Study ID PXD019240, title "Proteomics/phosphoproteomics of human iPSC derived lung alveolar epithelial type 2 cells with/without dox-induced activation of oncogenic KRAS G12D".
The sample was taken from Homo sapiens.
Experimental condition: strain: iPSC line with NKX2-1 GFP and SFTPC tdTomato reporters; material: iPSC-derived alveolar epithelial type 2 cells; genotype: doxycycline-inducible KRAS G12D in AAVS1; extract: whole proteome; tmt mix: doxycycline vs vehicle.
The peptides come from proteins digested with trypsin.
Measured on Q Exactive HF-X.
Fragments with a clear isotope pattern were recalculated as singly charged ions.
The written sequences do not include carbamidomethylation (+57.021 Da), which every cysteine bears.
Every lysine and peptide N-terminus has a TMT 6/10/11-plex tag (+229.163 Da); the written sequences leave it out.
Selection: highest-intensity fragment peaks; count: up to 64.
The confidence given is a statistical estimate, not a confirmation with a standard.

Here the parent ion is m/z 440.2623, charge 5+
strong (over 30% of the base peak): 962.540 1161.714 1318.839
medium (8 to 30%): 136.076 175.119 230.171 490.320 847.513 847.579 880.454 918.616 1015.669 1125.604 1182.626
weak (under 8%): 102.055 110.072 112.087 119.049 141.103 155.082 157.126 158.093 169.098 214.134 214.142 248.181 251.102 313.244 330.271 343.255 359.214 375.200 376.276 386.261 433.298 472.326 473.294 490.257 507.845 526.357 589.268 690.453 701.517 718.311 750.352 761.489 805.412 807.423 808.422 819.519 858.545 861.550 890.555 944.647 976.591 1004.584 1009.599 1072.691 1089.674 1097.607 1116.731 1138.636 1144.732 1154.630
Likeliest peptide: EMKDYGPAKGGK (99%)
Modifications: only the fixed ones
Bond coverage: 11 of 11
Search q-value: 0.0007
Precursor neutral mass: 2196.275 Da
Peak annotations:
ion	m/z
Imm-E	102.055
Imm-Y	136.076
int PA-CO	141.103
int GP	155.082
int PA	169.098
whole tag	230.171
b1	359.214
y1	376.276
y2	433.298
y3-NH3	473.294
b2	490.257
y3	490.320
int PAK	526.357
a3	819.519
b3	847.513
y4	847.579
y5	918.616
b4	962.540
y6	1015.669
y7	1072.691
a5	1097.607
b5	1125.604
a6	1154.630
b6	1182.626